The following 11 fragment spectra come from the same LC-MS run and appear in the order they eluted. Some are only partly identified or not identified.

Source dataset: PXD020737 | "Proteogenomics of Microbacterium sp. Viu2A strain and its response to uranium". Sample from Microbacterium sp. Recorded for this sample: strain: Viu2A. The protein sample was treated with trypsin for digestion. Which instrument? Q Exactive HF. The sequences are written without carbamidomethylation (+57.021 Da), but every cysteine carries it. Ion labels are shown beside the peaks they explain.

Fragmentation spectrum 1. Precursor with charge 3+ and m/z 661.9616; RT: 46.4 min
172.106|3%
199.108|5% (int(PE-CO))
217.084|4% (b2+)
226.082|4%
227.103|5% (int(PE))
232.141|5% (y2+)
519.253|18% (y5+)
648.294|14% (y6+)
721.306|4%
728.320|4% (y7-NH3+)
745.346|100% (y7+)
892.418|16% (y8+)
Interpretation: TDKNFDENQFPESAEGR - probable
Matched intensity: 94%
Order taken from the database: T1-D2, K3-Q9, S13-E15, G16-R17

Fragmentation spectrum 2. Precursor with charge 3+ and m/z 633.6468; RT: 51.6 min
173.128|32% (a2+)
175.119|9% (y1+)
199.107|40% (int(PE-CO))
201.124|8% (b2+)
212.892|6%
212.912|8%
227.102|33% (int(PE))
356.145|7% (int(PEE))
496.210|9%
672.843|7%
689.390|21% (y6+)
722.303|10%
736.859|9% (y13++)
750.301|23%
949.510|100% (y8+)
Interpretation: LSPEEAEGHPYSNVITR - probable
Matched intensity: 81%
Order taken from the database: L1-S2, P3-E4, E5-H9, P10-Y11, S12-T16

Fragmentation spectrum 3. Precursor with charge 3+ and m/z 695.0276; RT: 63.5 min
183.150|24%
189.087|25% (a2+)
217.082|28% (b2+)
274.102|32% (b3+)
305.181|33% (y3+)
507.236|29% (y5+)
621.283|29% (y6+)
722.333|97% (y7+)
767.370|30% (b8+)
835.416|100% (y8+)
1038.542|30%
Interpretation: SEGVSVHAIGTPLITNSDGTK - probable
Matched intensity: 88%
Order taken from the database: S1-E2, V4-A8, I9-L13, S17-D18, G19-K21

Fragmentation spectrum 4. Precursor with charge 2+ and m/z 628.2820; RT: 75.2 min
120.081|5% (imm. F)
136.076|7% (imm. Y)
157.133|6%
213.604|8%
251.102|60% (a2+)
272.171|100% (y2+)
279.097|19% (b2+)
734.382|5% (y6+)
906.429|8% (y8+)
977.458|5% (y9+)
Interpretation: DYAGDLSFDPR - probable
Matched intensity: 94%
Order taken from the database: D1-Y2, G4-D5, L6-D9, P10-R11

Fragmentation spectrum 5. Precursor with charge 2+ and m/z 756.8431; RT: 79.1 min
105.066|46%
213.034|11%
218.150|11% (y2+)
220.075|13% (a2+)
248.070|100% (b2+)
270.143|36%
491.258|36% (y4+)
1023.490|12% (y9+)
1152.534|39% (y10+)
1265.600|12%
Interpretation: SCIENGDFVSWAK - probable
Matched intensity: 67%
Order taken from the database: S1-C2, N5-V9, S10-W11, A12-K13

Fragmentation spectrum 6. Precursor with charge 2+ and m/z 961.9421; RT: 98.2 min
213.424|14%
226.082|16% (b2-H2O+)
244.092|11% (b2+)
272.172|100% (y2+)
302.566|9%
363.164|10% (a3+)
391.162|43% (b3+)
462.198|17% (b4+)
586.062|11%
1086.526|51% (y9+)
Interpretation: (+42.01)-SNFAFNNPAFQQQDPR - probable
Matched intensity: 88%
Order taken from the database: S1-N2, F5-N7, P8-D14, P15-R16

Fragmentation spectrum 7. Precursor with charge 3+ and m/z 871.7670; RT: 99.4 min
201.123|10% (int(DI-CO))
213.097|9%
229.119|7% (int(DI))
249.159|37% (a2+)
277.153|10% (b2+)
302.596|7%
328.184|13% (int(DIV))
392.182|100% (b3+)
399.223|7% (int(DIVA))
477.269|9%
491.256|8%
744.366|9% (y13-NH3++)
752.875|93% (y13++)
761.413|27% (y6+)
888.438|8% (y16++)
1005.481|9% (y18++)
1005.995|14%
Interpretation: LYDIVAYGVDPETSTIDMAEVRR - probable
Matched intensity: 87%
Order taken from the database: L1-Y2, I4-V5, A6-Y7, G8-D10, P11-D17, M18-R23

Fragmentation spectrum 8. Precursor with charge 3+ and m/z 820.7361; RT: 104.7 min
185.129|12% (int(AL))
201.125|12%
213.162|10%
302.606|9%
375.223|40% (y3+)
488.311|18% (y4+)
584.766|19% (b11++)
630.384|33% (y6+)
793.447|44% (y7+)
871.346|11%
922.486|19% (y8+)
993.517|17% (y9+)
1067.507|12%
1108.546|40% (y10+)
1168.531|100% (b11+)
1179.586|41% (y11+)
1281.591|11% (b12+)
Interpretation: TPVALHDDGFDIADAEYAAIVEK - probable
Matched intensity: 88%
Order taken from the database: T1-D11, V21-K23

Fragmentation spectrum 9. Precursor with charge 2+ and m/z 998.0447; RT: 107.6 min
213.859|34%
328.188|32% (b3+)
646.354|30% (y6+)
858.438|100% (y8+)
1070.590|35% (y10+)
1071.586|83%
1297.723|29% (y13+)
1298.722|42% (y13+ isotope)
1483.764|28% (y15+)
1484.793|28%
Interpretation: LVDLADAGGIVLPDGEVVSR - probable
Matched intensity: 67%
Order taken from the database: L1-D3, L4-A5, D6-A7, G8-I10, V11-L12, P13-D14, G15-R20

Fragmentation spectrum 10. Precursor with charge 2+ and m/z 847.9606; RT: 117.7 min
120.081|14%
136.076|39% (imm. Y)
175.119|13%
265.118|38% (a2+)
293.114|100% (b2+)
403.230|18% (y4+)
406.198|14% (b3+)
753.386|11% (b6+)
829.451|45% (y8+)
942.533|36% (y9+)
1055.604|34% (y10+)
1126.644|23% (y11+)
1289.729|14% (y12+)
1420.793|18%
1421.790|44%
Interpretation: YEIYAIINQLAAQGK - secure
Matched intensity: 81%
Order taken from the database: Y1-E2, N8-A11, A12-K15

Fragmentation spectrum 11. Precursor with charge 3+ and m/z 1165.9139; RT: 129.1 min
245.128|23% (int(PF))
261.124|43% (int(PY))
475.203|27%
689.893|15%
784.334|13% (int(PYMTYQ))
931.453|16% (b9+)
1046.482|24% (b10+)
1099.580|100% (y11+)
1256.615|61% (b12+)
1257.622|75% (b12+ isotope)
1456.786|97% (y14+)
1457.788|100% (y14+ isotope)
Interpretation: KGEADVTMVDPLPYMTYQPFLPEVAAGSIEAR - uncertain